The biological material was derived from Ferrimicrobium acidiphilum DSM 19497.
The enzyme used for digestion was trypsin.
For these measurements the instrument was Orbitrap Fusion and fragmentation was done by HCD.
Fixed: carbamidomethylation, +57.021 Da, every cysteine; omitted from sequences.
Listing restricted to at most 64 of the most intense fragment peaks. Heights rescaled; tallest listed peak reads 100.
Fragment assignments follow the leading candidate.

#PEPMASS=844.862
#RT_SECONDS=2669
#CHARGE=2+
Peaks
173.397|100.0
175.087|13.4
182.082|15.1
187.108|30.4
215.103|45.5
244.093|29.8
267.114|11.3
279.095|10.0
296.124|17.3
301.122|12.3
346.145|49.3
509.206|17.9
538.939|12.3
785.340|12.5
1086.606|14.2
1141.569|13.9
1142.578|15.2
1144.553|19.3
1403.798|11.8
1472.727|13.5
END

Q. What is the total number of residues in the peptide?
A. Number of residues: 13.

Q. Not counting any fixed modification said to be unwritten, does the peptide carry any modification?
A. No, none to report.

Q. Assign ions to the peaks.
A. 182.082 = y1 | 296.124 = y2 | 215.103 = b2 | 346.145 = b3 | 509.206 = b4 | 279.095 = y2-NH3 | 187.108 = a2 | 244.093 = internal NE

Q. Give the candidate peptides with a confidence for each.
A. DVMYYLTTYNENY (0.99)

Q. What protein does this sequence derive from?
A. Pyruvate dehydrogenase E1 component (aceE, A0A0D8FY29), residues 742 to 754.

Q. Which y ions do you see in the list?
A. y1 and y2.